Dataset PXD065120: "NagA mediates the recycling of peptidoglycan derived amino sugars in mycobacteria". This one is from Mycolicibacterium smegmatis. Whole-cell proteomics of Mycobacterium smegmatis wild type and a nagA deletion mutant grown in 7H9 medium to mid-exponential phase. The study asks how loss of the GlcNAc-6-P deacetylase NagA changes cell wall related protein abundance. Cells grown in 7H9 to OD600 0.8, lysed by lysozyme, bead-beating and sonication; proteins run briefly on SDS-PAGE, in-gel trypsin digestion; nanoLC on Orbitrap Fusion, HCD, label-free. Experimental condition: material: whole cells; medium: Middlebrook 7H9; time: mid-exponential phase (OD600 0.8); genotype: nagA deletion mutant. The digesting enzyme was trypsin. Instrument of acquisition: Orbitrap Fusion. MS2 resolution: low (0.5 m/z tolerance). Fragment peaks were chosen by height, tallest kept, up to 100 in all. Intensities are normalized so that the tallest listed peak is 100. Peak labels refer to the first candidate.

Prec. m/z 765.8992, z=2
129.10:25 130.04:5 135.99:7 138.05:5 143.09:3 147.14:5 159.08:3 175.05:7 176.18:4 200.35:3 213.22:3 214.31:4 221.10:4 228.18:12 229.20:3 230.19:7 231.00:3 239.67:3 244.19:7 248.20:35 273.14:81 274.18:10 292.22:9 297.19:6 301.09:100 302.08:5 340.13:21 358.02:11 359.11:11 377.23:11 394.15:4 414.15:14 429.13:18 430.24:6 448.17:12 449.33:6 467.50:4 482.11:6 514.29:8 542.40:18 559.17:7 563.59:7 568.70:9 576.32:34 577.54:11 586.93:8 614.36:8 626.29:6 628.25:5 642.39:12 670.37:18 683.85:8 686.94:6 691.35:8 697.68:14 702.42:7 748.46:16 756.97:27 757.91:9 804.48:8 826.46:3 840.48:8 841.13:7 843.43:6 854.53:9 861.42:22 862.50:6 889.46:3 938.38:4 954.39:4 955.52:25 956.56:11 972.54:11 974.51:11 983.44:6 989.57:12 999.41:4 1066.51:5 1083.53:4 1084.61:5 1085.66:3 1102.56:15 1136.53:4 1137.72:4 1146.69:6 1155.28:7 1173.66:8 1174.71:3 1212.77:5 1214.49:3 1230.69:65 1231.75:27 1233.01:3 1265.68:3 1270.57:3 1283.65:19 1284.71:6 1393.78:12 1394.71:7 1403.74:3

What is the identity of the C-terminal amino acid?
K, that is, lysine.

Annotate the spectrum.
147.14 [y1] | 248.20 [y2] | 377.23 [y3] | 448.17 [y4] | 576.32 [y5] | 691.35 [y6] | 804.48 [y7] | 861.42 [y8] | 989.57 [y9] | 1102.56 [y10] | 1173.66 [y11] | 1230.69 [y12] | 1393.78 [y13] | 697.68 [y13(2+)] | 301.09 [b2] | 429.13 [b4] | 670.37 [b6] | 840.48 [b8] | 955.52 [b9] | 1083.53 [b10] | 1283.65 [b12] | 129.10 [y1-18] | 230.19 [y2-18] | 359.11 [y3-18] | 843.43 [y8-18] | 972.54 [y9-17] | 1084.61 [y10-18] | 1212.77 [y12-18] | 340.13 [b3-18] | 938.38 [b9-17] | 1066.51 [b10-17] | 1136.53 [b11-18] | 1265.68 [b12-18] | 273.14 [a2] | 514.29 [a5] | 642.39 [a6] | 542.40 [b5 or b10(2+)] | 756.97 [precursor-18(2+)] | 862.50 [y8 13C] | 956.56 [b9 13C] | 1174.71 [y11 13C] | 1231.75 [y12 13C] | 1284.71 [b12 13C] | 1394.71 [y13 13C]

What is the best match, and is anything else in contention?
HYGALQGLDKAETK (prob. 0.99)